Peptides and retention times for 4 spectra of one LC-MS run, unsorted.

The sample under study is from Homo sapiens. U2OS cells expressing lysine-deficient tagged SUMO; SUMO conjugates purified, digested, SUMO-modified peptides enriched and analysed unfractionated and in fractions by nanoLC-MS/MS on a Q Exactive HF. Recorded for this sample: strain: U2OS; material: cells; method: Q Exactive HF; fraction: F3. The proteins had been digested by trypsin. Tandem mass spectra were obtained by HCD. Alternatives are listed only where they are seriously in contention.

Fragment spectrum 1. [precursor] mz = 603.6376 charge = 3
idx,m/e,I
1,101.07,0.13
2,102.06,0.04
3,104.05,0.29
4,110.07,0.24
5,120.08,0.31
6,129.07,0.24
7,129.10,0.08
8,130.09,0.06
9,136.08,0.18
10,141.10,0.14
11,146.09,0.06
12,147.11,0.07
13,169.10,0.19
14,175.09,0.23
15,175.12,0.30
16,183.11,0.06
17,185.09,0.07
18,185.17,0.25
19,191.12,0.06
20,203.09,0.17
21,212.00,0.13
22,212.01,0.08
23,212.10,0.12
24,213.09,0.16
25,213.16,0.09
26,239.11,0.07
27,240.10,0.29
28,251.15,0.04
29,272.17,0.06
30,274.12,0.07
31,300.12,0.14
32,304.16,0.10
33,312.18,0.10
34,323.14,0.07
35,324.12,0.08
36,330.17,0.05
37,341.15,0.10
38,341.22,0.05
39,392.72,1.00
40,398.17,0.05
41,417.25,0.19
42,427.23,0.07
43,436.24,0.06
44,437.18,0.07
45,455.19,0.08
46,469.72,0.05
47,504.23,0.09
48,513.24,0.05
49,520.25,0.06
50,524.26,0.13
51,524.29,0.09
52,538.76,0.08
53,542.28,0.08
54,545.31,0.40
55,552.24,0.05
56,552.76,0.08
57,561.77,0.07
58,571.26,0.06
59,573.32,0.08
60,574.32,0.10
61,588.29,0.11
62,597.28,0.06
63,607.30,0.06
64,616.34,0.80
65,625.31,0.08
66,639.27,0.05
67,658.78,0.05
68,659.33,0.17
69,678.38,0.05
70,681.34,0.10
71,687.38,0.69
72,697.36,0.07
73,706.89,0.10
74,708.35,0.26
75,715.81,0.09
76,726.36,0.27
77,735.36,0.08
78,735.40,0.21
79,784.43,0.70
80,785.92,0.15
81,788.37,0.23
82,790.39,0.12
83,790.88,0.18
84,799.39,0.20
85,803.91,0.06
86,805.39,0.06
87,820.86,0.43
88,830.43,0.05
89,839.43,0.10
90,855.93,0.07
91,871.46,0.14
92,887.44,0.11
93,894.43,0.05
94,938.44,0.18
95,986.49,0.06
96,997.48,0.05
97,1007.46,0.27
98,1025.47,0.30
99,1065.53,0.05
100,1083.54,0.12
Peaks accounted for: 101.07 [imm(Q)], 102.06 [imm(E)], 104.05 [imm(M)], 110.07 [imm(H)], 141.10 [int(PA-CO)], 169.10 [int(PA)], 175.09 [a2+], 175.12 [y1+], 185.09 [int(SP)], 203.09 [b2+], 213.09 [int(PD)], 239.11 [int(HT)], 251.15 [int(LH)], 274.12 [b3+], 300.12 [int(PDS)], 304.16 [y2+], 392.72 [y7++], 417.25 [y3+], 427.23 [y8-H2O++], 436.24 [y8++], 469.72 [b9++], 504.23 [b10-H2O++], 513.24 [b10++], 524.26 [b5+], 542.28 [y10++], 545.31 [y4+], 552.76 [b11-H2O++], 561.77 [b11++], 597.28 [b12++], 607.30 [b6-H2O+], 616.34 [y5+], 625.31 [b6+], 687.38 [y6+], 708.35 [b7-H2O+], 726.36 [b7+], 784.43 [y7+], 803.91 [y15++], 830.43 [y16-H2O++], 839.43 [y16++], 871.46 [y8+], 938.44 [b9+], 986.49 [y9+], 997.48 [a10+], 1007.46 [b10-H2O+], 1025.47 [b10+], 1065.53 [y10-H2O+], 1083.54 [y10+]
Sequence: MAALHTTPDSPAAQLER (0.99)
Recorded at 35.6 min

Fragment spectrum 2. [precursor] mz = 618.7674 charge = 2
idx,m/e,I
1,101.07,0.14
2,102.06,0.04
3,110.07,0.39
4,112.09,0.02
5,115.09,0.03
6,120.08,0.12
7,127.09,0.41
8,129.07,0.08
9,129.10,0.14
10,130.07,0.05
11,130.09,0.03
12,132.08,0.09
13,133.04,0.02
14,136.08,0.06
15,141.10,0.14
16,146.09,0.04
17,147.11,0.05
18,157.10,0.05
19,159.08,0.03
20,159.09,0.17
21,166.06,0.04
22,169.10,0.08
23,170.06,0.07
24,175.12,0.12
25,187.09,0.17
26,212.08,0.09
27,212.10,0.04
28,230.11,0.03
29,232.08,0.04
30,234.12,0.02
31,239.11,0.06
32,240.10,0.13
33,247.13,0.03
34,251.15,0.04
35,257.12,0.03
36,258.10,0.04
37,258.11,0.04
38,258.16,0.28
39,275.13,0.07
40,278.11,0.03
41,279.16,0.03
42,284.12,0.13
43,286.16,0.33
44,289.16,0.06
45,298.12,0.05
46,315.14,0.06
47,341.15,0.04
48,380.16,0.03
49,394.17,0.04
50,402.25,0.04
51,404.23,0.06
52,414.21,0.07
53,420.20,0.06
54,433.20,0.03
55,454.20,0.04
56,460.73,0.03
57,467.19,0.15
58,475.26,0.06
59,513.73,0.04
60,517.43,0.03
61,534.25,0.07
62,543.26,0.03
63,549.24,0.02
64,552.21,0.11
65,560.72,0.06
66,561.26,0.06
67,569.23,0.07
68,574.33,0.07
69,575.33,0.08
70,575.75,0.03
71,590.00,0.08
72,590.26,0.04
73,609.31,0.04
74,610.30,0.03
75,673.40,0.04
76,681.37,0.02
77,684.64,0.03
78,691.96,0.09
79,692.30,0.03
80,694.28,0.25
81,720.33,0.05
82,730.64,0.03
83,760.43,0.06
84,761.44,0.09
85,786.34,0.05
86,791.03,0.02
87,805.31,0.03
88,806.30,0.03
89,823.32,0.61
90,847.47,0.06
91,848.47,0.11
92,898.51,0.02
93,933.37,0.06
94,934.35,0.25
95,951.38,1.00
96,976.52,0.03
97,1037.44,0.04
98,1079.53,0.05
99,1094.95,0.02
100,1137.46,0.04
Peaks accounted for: 101.07 [imm(Q)], 102.06 [imm(E)], 112.09 [imm(R-NH3)], 133.04 [imm(C(cam))], 159.09 [imm(W)], 175.12 [y1+], 230.11 [int(QE-CO)], 240.10 [int(QE-H2O)], 258.11 [int(QE)], 258.16 [a2+], 286.16 [b2+], 289.16 [y2+], 315.14 [int(WQ)], 414.21 [b3+], 420.20 [y3+], 467.19 [y7-H2O++], 534.25 [y4+], 543.26 [b4+], 560.72 [y8-NH3++], 569.23 [y8++], 694.28 [y5+], 805.31 [y6-H2O+], 806.30 [y6-NH3+], 823.32 [y6+], 933.37 [y7-H2O+], 934.35 [y7-NH3+], 951.38 [y7+], 1137.46 [y8+]
Sequence: VWQEC(+57.02)NMNR (0.99)
Recorded at 23.2 min

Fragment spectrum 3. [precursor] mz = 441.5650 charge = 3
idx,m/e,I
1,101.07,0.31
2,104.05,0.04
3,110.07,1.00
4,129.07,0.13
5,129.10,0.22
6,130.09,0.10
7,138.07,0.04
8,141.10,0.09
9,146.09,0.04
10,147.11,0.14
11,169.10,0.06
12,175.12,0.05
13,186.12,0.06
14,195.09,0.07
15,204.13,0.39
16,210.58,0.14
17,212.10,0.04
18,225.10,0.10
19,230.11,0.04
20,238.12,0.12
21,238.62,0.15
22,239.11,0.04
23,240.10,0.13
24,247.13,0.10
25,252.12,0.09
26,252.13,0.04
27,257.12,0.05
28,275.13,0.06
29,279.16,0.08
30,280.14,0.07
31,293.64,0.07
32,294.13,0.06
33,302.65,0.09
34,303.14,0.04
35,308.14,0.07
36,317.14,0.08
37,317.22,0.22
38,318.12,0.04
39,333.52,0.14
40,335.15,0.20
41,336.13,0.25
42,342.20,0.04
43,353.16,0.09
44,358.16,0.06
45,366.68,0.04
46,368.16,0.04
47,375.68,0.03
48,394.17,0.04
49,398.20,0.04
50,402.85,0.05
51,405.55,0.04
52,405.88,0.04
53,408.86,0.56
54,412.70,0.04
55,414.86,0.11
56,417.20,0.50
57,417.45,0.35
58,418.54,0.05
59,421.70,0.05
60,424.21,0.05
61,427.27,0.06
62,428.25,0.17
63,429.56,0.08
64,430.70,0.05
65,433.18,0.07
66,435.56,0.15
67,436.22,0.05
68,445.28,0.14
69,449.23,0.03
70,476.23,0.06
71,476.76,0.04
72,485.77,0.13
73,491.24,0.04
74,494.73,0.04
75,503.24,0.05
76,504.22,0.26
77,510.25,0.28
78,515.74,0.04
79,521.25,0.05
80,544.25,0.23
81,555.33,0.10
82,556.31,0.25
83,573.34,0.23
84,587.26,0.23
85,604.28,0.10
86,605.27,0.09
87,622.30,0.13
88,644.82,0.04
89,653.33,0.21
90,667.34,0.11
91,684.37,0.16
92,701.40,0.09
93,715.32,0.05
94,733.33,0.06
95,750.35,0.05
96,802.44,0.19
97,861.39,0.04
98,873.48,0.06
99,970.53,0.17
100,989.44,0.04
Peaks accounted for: 101.07 [a1+], 110.07 [imm(H)], 129.10 [y1-H2O+], 130.09 [y1-NH3+], 141.10 [int(PA-CO)], 147.11 [y1+], 169.10 [int(PA)], 186.12 [y2-H2O+], 204.13 [y2+], 212.10 [int(TQ-H2O)], 225.10 [int(SH)], 230.11 [int(TQ)], 252.12 [b5-H2O++], 257.12 [int(QQ)], 302.65 [b6-H2O++], 303.14 [b6-NH3++], 317.22 [y3+], 335.15 [b3-H2O+], 336.13 [b3-NH3+], 353.16 [b3+], 366.68 [b7-H2O++], 375.68 [b7++], 398.20 [int(PATQ)], 427.27 [y4-H2O+], 428.25 [y4-NH3+], 430.70 [b8-H2O++], 433.18 [b4-NH3+], 435.56 [precursor-H2O+++], 445.28 [y4+], 476.76 [y9-H2O++], 485.77 [y9++], 494.73 [b9-H2O++], 503.24 [b5-H2O+], 504.22 [b5-NH3+], 521.25 [b5+], 556.31 [y5-NH3+], 573.34 [y5+], 604.28 [b6-H2O+], 605.27 [b6-NH3+], 622.30 [b6+], 684.37 [y6-NH3+], 701.40 [y6+], 733.33 [b7-NH3+], 750.35 [b7+], 802.44 [y7+], 861.39 [b8-NH3+], 873.48 [y8+], 970.53 [y9+], 989.44 [b9-NH3+]
Sequence: QSHPATQQQLGK (0.99)
Recorded at 8.9 min

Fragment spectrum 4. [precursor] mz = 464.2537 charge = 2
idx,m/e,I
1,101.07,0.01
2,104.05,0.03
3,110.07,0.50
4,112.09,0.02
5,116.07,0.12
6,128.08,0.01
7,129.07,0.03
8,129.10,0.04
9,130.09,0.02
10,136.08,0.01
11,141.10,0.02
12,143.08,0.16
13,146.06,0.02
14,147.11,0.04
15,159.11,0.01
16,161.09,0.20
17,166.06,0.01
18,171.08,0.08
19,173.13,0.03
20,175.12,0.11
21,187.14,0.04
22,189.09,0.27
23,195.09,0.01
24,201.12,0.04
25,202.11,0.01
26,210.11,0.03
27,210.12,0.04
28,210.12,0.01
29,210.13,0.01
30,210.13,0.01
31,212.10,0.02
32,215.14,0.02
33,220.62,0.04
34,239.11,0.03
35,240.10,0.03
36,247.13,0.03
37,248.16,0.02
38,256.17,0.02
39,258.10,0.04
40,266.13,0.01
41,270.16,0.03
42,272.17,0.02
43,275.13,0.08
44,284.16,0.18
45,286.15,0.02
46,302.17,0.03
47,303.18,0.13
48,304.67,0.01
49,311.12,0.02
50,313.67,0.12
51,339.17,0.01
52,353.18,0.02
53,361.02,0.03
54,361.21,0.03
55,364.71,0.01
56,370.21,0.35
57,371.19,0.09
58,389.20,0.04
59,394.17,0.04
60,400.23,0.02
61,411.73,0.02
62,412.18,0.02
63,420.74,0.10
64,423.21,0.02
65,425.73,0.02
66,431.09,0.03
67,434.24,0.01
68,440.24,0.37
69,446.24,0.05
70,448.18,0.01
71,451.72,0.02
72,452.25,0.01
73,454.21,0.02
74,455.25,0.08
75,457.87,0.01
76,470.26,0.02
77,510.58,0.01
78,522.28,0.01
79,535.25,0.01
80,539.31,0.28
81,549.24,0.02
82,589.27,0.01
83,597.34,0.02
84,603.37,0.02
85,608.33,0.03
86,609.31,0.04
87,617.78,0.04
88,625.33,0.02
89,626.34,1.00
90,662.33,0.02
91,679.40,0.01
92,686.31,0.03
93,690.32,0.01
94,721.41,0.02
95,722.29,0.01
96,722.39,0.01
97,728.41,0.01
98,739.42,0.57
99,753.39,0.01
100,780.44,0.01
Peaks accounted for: 101.07 [imm(Q)], 110.07 [imm(H)], 112.09 [imm(R-NH3)], 161.09 [a2+], 171.08 [b2-H2O+], 173.13 [int(LS-CO)], 175.12 [y1+], 187.14 [int(TL-CO)], 189.09 [b2+], 201.12 [int(LS)], 215.14 [int(TL)], 266.13 [int(HQ)], 270.16 [y4++], 284.16 [b3-H2O+], 286.15 [y2-NH3+], 302.17 [b3+], 303.18 [y2+], 304.67 [y5-H2O++], 313.67 [y5++], 361.21 [y6-H2O++], 370.21 [y6++], 371.19 [b4-H2O+], 389.20 [b4+], 411.73 [y7-H2O++], 420.74 [y7++], 423.21 [y3-NH3+], 440.24 [y3+], 455.25 [precursor-H2O++], 470.26 [b5-H2O+], 522.28 [y4-NH3+], 539.31 [y4+], 597.34 [a6+], 608.33 [y5-H2O+], 609.31 [y5-NH3+], 625.33 [b6+], 626.34 [y5+], 721.41 [y6-H2O+], 722.39 [y6-NH3+], 739.42 [y6+], 753.39 [b7+]
Sequence: STLSVHQR (0.99)
Recorded at 9.9 min